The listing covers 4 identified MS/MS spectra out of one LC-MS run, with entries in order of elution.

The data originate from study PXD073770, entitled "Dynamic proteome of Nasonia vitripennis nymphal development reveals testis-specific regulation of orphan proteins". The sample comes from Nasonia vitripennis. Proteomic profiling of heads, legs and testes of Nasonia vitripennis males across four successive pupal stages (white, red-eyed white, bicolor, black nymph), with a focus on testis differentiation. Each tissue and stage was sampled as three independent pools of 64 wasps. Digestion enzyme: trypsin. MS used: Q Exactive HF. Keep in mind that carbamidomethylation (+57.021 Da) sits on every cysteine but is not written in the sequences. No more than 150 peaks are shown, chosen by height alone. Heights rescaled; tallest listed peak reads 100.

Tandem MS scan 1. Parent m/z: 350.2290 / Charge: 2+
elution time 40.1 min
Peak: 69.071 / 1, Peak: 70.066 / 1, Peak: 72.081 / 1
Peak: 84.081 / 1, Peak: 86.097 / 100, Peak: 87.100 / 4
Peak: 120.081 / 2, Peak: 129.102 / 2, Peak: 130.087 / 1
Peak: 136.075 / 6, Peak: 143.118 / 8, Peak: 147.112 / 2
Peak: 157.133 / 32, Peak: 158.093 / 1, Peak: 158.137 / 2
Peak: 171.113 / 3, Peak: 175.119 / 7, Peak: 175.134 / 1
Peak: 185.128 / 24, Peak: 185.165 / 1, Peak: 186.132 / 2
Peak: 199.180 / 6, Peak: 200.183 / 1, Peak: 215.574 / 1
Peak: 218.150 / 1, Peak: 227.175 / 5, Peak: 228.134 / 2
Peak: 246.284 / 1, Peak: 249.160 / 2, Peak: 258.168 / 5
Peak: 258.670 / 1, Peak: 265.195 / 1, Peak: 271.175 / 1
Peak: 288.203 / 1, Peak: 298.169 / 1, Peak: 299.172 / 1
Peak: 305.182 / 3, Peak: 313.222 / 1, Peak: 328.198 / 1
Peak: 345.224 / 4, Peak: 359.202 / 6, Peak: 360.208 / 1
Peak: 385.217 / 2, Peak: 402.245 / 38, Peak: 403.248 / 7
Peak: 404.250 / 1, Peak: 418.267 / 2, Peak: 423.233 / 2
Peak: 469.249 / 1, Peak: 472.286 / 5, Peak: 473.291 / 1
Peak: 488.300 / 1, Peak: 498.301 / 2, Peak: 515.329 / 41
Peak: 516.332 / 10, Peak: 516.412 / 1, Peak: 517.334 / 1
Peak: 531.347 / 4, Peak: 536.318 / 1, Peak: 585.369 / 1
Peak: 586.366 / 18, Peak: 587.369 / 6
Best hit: LAIGGIR
Probability correct: 0.99
Mods: none; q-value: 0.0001; Order taken from the database: none
Matched peaks: immonium L/I (86.097) | immonium L/I M+1 (87.100) | IG-CO internal (143.118) | a2 (157.133) | y1-NH3 (158.093) | a2 M+1 (158.137) | IG internal (171.113) | y1 (175.119) | b2 (185.128) | b2 M+1 (186.132) | IGG internal (228.134) | y5++ (258.168) | y5++ M+1 (258.670) | y2-NH3 (271.175) | y2 (288.203) | AIGG internal (299.172) | y3-NH3 (328.198) | y3 (345.224) | y4-NH3 (385.217) | y4 (402.245) | y4 M+1 (403.248) | y4 M+2 (404.250) | y5-NH3 (498.301) | y5 (515.329) | y5 M+1 (516.332) | y5 M+2 (517.334) | y6 (586.366) | y6 M+1 (587.369)

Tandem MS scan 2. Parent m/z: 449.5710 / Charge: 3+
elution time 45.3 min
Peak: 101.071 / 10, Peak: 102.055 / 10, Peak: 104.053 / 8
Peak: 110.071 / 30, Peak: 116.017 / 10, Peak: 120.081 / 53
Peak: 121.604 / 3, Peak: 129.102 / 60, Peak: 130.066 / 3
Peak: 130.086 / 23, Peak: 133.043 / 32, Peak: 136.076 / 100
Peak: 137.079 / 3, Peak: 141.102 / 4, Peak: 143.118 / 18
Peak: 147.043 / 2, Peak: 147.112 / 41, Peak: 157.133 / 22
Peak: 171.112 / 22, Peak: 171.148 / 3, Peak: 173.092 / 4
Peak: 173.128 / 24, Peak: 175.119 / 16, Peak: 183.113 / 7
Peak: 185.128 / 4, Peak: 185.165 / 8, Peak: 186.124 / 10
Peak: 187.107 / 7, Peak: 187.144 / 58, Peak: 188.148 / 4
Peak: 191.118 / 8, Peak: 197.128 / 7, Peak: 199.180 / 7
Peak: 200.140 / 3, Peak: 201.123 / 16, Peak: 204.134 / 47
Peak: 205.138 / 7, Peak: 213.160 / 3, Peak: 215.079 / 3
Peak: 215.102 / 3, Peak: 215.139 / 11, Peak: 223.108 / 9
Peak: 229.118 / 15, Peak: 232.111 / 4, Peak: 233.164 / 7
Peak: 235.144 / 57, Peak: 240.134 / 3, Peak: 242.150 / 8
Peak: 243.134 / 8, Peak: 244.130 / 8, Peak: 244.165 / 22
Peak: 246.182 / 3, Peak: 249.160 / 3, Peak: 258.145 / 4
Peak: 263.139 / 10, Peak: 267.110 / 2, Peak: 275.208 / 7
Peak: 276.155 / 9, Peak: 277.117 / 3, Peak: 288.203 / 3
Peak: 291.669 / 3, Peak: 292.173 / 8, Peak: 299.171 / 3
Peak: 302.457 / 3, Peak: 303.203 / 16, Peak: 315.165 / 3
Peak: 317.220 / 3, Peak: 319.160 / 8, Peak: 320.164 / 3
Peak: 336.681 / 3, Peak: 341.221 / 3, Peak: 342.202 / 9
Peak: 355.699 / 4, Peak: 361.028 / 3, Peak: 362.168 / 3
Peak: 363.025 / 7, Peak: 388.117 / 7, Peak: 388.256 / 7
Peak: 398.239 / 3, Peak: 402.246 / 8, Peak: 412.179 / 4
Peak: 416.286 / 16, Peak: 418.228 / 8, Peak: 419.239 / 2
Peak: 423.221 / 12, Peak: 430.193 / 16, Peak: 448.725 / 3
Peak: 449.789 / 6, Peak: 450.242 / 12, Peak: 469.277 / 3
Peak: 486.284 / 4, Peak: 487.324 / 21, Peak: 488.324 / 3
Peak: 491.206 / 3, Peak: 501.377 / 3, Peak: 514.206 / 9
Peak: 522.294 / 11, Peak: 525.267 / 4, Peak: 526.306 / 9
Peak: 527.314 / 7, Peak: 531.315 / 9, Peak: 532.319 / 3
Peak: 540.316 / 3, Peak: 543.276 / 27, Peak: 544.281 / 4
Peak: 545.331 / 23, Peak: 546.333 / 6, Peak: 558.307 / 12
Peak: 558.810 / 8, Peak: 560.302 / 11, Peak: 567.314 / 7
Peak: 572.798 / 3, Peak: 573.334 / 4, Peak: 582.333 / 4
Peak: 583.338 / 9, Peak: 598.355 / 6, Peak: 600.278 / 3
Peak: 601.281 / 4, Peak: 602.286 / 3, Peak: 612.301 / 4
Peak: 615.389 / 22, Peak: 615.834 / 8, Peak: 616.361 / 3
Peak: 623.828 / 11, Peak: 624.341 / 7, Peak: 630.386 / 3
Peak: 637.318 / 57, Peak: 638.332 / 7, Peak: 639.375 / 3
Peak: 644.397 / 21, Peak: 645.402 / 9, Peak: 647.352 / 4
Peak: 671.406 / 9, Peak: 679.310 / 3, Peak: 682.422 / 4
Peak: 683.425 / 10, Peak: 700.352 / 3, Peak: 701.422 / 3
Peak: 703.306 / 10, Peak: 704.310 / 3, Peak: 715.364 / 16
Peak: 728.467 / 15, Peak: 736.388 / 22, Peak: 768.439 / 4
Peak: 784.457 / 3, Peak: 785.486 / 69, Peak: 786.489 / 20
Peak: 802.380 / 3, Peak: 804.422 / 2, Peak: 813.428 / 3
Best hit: KDEGLCVELVGK
Probability correct: 0.99
Mods: only the fixed ones; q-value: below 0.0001; Order taken from the database: K1-D2, E3-G4
Matched peaks: immonium E (102.055) | y1-H2O (129.102) | y1-NH3 (130.086) | immonium C(cam) (133.043) | y1 (147.112) | y2-H2O (186.124) | y2-NH3 (187.107) | y2 (204.134) | y2 M+1 (205.138) | b2 (244.130) | b5-H2O++ (263.139) | y3 (303.203) | b4-H2O (412.179) | y4 (416.286) | b4 (430.193) | b5-H2O (525.267) | b5 (543.276) | b5 M+1 (544.281) | y5 (545.331) | y5 M+1 (546.333) | y6 (644.397) | y6 M+1 (645.402) | b6 (703.306) | b6 M+1 (704.310) | b7 (802.380) | y7 (804.422)
Looks chimeric with: IGLQVAAVK/2 at m/z 449.79, with b2 (171.112) | y2 (246.182) | y3 (317.220) | y4 (388.256) | y5 (487.324) | y7 (728.467) | y8 (785.486)

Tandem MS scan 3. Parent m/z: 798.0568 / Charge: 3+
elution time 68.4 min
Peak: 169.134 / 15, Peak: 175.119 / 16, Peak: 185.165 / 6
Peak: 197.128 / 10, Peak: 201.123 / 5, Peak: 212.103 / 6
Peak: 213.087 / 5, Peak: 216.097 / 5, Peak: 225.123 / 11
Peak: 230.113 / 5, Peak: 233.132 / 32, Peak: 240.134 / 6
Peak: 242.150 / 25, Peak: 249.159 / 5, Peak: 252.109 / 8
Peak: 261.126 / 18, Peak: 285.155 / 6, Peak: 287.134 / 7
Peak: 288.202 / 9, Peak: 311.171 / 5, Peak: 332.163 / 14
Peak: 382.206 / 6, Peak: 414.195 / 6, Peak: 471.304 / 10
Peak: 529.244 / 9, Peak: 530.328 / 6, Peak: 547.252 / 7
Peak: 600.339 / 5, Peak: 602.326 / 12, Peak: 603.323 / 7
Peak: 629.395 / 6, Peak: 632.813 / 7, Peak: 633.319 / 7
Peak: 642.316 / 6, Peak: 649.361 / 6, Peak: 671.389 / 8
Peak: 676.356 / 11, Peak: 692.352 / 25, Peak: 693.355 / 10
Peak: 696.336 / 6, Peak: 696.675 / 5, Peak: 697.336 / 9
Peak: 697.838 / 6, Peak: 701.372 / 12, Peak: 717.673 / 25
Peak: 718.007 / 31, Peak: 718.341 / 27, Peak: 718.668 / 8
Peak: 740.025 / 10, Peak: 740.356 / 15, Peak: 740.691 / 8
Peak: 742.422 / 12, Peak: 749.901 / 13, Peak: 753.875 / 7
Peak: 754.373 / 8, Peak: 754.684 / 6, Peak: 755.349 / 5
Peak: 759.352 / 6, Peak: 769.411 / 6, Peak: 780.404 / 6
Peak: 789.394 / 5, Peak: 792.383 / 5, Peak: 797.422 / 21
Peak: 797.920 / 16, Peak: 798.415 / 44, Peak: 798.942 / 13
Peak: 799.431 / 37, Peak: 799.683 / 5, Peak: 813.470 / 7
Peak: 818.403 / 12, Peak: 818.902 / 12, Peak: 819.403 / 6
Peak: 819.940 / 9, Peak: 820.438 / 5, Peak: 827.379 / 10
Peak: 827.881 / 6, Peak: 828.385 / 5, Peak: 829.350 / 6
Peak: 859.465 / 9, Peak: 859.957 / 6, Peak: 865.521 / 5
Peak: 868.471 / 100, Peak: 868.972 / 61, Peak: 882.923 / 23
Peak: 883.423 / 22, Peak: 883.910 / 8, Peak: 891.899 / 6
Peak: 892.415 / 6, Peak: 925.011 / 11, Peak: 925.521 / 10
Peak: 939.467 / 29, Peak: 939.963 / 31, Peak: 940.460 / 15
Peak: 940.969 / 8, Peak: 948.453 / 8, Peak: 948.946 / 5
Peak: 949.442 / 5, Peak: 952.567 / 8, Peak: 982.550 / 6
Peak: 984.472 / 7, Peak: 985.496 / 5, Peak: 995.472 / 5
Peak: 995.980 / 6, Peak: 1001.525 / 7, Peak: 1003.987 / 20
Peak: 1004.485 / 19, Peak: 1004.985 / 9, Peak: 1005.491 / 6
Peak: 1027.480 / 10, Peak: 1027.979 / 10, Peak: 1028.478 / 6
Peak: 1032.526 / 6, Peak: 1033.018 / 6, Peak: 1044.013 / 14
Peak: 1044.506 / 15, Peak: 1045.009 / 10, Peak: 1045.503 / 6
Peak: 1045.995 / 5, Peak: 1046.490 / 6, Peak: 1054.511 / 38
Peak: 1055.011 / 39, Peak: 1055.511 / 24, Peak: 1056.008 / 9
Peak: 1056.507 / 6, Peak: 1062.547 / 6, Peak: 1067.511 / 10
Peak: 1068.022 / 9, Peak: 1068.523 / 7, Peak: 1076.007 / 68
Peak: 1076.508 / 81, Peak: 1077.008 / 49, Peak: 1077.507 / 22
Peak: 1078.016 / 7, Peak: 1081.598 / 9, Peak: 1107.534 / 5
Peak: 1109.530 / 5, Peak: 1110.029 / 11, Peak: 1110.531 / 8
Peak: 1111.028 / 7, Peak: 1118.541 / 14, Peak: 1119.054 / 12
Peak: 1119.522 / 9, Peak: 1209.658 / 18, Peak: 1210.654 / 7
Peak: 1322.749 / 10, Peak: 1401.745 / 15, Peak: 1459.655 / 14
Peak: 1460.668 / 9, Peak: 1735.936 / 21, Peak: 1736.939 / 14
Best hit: GVQTELEEIESRNEEYPLTR
Probability correct: 0.99
Mods: none; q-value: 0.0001; Order taken from the database: G1-V2, S11-E15, Y16-T19
Matched peaks: y1 (175.119) | b3 (285.155) | y10++ (632.813) | y10++ M+1 (633.319) | y5 (649.361) | y11++ (697.336) | y11++ M+1 (697.838) | y12++ (753.875) | y12++ M+1 (754.373) | parent-NH3+++ (792.383) | y13++ (818.403) | y13++ M+1 (818.902) | y13++ M+2 (819.403) | y14++ (882.923) | y14++ M+1 (883.423) | y15++ (939.467) | y15++ M+1 (939.963) | y15++ M+2 (940.460) | y15++ M+3 (940.969) | y16-NH3++ (995.472) | y16-NH3++ M+1 (995.980) | y16++ (1003.987) | y16++ M+1 (1004.485) | y16++ M+2 (1004.985) | y16++ M+3 (1005.491) | y17++ (1054.511) | y17++ M+1 (1055.011) | y17++ M+2 (1055.511) | y17++ M+3 (1056.008) | b19++ (1109.530) | y18-NH3++ (1110.029) | y18-NH3++ M+1 (1110.531) | y18-NH3++ M+2 (1111.028) | y18++ (1118.541)

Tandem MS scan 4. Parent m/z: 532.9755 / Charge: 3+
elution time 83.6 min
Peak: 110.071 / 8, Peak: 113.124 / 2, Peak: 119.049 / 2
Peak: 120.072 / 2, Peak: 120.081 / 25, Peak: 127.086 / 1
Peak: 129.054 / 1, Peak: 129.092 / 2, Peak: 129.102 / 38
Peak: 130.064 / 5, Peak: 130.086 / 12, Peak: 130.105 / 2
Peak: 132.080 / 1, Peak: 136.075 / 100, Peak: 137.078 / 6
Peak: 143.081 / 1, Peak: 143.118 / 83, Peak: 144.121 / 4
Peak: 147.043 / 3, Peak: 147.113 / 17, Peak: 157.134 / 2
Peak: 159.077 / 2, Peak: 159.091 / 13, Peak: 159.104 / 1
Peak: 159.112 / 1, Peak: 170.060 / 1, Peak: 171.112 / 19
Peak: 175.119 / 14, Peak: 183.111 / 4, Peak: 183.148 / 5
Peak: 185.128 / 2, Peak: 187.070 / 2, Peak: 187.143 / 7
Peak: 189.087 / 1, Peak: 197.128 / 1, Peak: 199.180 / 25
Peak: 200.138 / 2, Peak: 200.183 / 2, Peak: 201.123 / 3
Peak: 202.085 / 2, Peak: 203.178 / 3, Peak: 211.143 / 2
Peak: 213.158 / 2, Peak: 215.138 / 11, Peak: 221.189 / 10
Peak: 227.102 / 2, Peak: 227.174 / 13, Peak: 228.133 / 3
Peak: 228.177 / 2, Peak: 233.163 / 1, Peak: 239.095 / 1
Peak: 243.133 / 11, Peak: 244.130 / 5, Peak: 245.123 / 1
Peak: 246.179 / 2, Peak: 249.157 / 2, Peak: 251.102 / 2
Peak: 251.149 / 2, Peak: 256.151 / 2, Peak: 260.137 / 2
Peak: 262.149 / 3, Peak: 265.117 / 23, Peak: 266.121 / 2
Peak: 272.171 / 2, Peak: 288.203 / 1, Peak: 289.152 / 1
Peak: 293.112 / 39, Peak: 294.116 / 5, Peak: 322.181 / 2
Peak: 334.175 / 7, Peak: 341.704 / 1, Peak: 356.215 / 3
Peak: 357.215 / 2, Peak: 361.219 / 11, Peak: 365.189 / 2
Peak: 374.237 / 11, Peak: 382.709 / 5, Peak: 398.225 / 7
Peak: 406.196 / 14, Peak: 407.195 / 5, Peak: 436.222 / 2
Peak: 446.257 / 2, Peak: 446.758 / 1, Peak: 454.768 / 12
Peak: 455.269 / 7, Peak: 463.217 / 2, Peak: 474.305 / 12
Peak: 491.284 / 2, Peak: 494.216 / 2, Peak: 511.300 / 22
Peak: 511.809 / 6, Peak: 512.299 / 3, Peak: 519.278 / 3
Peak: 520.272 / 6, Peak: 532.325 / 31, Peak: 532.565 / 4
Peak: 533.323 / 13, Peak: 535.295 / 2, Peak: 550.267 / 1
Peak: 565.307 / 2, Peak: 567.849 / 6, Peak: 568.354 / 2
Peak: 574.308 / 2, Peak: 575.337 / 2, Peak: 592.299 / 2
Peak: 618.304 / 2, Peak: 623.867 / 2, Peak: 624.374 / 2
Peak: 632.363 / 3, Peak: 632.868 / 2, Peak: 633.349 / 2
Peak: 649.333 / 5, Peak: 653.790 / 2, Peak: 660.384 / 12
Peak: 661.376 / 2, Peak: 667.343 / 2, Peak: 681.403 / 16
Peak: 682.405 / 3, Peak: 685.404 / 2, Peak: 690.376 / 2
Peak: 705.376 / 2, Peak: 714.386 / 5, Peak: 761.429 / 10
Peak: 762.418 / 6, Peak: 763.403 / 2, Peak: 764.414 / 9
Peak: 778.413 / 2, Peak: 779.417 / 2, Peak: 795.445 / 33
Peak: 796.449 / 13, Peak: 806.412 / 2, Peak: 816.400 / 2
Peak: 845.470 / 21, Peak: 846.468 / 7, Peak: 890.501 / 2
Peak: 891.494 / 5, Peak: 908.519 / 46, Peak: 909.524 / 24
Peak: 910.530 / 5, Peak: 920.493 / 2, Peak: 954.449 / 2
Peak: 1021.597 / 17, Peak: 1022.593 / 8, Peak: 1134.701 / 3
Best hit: GLYELILNGIHGAVK
Probability correct: 0.99
Mods: none; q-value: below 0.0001; Order taken from the database: G1-L2, G9-I10
Matched peaks: immonium H (110.071) | y1-H2O (129.102) | y1-NH3 (130.086) | y1-H2O M+1 (130.105) | immonium Y (136.075) | immonium Y M+1 (137.078) | a2 (143.118) | a2 M+1 (144.121) | y1 (147.113) | y3++ (159.112) | b2 (171.112) | LI-CO internal (199.180) | LN-CO internal (200.138) | LI-CO internal M+1 (200.183) | EL-CO internal (215.138) | LI internal (227.174) | LN internal (228.133) | LI internal M+1 (228.177) | EL internal (243.133) | y2 (246.179) | IH internal (251.149) | y5++ (256.151) | YE-CO internal (265.117) | YE-CO internal M+1 (266.121) | YE internal (293.112) | YE internal M+1 (294.116) | b3 (334.175) | ELI internal (356.215) | GIHG internal (365.189) | y4 (374.237) | y8++ (398.225) | LYE internal (406.196) | y9-NH3++ (446.257) | y9-NH3++ M+1 (446.758) | y9++ (454.768) | y9++ M+1 (455.269) | b4 (463.217) | y5 (511.300) | y5 M+1 (512.299) | LYEL internal (519.278) | y11++ (567.849) | y11++ M+1 (568.354) | y12-NH3++ (623.867) | y12-NH3++ M+1 (624.374) | y12++ (632.363) | y12++ M+1 (632.868) | y7 (681.403) | y7 M+1 (682.405) | y14-H2O++ (761.429) | y8-NH3 (778.413) | y8-NH3 M+1 (779.417) | y8 (795.445) | y8 M+1 (796.449) | y9-NH3 (891.494) | y9 (908.519) | y9 M+1 (909.524) | y9 M+2 (910.530) | y10 (1021.597) | y10 M+1 (1022.593) | y11 (1134.701)